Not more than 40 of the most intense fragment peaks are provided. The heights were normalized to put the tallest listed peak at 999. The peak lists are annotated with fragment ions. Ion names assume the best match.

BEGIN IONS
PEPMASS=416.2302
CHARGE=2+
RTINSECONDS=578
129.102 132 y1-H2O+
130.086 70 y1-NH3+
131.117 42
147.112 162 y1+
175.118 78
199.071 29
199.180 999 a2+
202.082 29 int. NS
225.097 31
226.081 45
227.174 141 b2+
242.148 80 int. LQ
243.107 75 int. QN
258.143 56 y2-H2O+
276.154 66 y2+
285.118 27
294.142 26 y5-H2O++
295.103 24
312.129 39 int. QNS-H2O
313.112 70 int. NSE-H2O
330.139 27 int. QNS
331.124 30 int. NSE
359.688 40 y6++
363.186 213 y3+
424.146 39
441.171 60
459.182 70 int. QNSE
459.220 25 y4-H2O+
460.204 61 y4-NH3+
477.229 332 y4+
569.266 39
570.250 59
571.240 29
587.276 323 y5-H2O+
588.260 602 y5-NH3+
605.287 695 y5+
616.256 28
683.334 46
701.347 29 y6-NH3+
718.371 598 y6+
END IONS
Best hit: LLQNSEK
ID confidence: 99%
Calculated mass: 830.4498 Da; Mass error: -4.7 ppm; Protein match: Titin (Ttn, A2ASS6); Organism: Mus musculus; Precursor neutral mass: 830.446 Da; Order taken from the database: none

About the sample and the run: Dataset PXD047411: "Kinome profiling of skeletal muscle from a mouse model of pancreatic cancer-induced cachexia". This sample is of Mus musculus origin. Proteolysis was carried out with trypsin. Acquisition details: instrument Q Exactive HF, fragmentation HCD.